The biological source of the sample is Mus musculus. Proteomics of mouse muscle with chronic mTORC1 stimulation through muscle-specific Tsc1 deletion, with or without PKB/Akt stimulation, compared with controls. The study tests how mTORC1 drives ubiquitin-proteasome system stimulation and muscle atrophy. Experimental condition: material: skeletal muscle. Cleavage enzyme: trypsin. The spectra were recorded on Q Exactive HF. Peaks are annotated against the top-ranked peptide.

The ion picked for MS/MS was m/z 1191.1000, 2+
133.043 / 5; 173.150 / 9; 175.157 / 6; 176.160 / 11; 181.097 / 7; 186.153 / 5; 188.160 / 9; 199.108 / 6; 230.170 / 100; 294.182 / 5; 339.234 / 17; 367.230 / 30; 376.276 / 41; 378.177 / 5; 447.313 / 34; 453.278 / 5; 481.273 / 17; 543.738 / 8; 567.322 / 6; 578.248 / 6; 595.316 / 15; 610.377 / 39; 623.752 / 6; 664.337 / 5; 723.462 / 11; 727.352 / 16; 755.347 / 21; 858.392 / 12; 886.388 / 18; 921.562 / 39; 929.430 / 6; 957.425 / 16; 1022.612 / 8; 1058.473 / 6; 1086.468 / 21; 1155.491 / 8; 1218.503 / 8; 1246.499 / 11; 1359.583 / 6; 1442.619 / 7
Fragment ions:
133.043 → imm. C(cam)
181.097 → internal TP-H2O
199.108 → internal TP
230.170 → whole tag
339.234 → a1
367.230 → b1
376.276 → y1
447.313 → y2
453.278 → a2
481.273 → b2
567.322 → a3
595.316 → b3
610.377 → y3
623.752 → b8^2
723.462 → y4
727.352 → a4
755.347 → b4
858.392 → a5
886.388 → b5
921.562 → y6
929.430 → a6
957.425 → b6
1022.612 → y7
1058.473 → a7
1086.468 → b7
1218.503 → a8
1246.499 → b8
1359.583 → b9
1442.619 → b10-H2O
Candidate sequences:
- (+229.16)-HNNC(+57.02)MAEC(+57.02)LTPTIYAK(+229.16) [0.99]
Theoretical neutral mass: 2380.1743 Da | Precursor mass error: +4.7 ppm | Explained intensity: 87% | Protein match: Creatine kinase S-type, mitochondrial (Ckmt2, Q6P8J7) | Residues: 60-75 | Taxon: Mus musculus | Measured neutral mass: 2380.185 Da